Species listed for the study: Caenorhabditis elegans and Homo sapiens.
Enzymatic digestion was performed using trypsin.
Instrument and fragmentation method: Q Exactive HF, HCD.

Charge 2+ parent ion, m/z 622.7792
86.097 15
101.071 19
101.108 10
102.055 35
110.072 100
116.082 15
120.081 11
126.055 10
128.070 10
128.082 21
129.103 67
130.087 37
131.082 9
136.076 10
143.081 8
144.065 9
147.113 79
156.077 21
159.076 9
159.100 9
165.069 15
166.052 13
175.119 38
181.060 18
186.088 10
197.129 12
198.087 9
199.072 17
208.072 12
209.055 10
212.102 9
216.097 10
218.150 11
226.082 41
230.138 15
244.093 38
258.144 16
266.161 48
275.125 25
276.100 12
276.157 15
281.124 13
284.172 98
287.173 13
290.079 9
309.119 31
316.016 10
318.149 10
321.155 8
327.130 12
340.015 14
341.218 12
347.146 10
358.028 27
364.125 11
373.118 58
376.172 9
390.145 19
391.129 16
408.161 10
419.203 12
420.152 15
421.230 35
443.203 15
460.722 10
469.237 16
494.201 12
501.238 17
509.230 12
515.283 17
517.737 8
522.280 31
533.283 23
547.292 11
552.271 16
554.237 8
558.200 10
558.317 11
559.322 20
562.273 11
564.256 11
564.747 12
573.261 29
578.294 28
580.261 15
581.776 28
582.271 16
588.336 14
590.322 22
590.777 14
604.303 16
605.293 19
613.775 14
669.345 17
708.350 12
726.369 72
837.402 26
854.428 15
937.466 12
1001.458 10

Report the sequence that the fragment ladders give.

Neutral mass 1243.544 Da (precursor m/z 622.7792, 2+).

The y series is read from the C-terminus and starts from water plus a proton (19.018):
y1 147.113: +128.095 = K
y2 284.172: +137.059 = H
y3 421.230: +137.058 = H
y4 522.280: +101.050 = T
y5 669.345: +147.065 = F
y6 726.369: +57.024 = G
y7 854.428: +128.059 = Q
y8 1001.458: +147.030 = M(+15.99)
What remains between the final y ion and the whole peptide (MH+)? 243.09 = a gap that could be D + Q, or E + N, or G + W

b ions read from the N-terminal end; the starting point is a proton (1.007):
b2 244.093: +243.086 = a gap that could be D + Q, or E + N, or G + W
b3 391.129: +147.036 = M(+15.99)

What the steps support is [243.086]M[Oxidation]QGFTHHK; they leave the rest open.

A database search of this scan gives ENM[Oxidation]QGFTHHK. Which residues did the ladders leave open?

243.086 Da is EN, whose residues add up to 243.086.
Its calculated mass is 1243.540 Da, and the precursor gives 1243.544.

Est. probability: 99%
Annotated peaks:
* 101.071 = Imm-Q
* 101.108 = Imm-K
* 102.055 = a1
* 110.072 = Imm-H
* 120.081 = Imm-F
* 129.103 = y1-H2O
* 130.087 = y1-NH3
* 147.113 = y1
* 216.097 = a2
* 226.082 = b2-H2O
* 244.093 = b2
* 266.161 = y2-H2O
* 284.172 = y2
* 327.130 = b3-CH4SO
* 373.118 = b3-H2O
* 376.172 = internal THH
* 390.145 = internal NM[Oxidation]Q
* 391.129 = b3
* 419.203 = y7-NH3^2
* 421.230 = y3
* 443.203 = internal GFTH
* 469.237 = y8-CH4SO^2
* 501.238 = y8^2
* 522.280 = y4
* 558.200 = b5-H2O
* 590.777 = parent-CH4SO^2
* 613.775 = parent-H2O^2
* 669.345 = y5
* 726.369 = y6
* 837.402 = y7-NH3
* 854.428 = y7
* 937.466 = y8-CH4SO
* 1001.458 = y8